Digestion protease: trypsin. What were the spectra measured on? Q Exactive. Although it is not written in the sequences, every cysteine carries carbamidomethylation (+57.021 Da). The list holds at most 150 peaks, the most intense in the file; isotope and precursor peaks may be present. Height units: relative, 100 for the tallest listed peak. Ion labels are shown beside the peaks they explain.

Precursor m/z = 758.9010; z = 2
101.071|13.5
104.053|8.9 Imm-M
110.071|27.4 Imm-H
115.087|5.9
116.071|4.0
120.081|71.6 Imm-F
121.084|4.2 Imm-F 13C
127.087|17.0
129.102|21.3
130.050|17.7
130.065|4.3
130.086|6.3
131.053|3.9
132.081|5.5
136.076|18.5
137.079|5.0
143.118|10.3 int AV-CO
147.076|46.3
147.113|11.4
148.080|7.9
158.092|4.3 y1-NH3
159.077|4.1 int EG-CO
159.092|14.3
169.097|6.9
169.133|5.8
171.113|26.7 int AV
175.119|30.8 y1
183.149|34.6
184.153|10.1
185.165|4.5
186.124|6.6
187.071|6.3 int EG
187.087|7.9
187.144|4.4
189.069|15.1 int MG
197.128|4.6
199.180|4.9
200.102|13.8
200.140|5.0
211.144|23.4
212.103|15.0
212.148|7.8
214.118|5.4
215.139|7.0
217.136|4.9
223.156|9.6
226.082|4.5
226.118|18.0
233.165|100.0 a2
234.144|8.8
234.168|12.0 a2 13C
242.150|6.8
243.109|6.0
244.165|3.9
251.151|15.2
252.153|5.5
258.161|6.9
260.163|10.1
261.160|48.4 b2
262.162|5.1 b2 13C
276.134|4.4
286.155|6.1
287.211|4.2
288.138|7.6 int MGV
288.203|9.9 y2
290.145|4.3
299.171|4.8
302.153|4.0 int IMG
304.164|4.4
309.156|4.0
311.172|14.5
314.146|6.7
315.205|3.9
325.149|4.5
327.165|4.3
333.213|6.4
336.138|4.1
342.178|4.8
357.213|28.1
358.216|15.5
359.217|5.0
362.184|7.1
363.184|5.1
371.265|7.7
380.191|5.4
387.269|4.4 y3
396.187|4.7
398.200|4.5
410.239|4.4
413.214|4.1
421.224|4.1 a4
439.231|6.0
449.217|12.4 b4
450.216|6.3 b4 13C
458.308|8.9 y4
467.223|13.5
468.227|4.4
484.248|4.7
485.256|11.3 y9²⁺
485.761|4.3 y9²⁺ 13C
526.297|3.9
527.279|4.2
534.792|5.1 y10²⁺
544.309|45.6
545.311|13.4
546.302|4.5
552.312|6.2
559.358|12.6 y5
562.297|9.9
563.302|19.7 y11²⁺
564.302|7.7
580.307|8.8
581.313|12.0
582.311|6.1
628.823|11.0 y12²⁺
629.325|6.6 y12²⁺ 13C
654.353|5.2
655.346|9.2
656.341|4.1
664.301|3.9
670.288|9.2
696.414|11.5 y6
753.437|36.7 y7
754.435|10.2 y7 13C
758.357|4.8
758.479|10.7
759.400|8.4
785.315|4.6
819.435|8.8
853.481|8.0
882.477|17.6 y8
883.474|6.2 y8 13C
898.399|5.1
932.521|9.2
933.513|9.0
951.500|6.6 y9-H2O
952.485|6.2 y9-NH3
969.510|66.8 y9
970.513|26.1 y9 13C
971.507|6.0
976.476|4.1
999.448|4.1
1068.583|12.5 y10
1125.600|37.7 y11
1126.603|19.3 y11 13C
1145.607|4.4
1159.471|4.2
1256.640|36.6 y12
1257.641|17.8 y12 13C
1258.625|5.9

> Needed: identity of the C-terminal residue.
Arginine (R)

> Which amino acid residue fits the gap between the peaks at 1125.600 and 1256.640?
The spacing comes out at 131.040. That corresponds to methionine (M), residue mass 131.040.

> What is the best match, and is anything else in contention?
* FIMGVSEGHTAVLR	very strong

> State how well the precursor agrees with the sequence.
The m/z calculates to 758.9007, so the error is +0.4 ppm.

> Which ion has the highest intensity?
You are looking at a2 at m/z 233.165, which corresponds to the first 2 residues (FI), charge 1+, minus CO.